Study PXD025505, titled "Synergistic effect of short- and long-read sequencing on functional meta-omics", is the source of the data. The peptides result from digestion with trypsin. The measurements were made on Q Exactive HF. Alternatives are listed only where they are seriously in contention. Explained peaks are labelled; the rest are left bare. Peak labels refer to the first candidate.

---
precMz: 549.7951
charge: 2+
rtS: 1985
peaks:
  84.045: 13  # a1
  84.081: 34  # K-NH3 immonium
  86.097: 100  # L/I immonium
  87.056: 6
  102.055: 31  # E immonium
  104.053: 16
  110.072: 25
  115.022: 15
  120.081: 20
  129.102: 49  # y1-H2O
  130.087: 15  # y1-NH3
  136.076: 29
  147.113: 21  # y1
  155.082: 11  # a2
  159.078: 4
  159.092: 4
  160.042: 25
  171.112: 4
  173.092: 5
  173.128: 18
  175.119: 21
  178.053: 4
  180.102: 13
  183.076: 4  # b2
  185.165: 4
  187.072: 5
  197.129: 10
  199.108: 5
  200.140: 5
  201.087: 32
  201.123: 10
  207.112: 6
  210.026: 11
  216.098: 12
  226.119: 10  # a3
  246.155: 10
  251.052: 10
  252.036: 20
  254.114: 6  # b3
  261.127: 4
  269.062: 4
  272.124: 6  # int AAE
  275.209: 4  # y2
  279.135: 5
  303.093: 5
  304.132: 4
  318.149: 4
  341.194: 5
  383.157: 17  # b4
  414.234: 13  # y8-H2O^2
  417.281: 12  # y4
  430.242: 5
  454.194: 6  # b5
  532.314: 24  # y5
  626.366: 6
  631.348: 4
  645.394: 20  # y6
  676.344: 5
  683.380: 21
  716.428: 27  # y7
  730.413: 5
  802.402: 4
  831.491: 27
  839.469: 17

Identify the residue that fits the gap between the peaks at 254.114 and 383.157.
The step is 129.043; glutamate (E) has residue mass 129.043 and matches it.

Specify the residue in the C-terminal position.
Lysine, K.

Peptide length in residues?
11 residues.

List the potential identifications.
[Gln->pyro-Glu]-QAAEALDAAKK
P(correct): 99%
Lower-ranked matches: none found

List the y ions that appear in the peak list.
y1, y2, y4, y5, y6 and y7.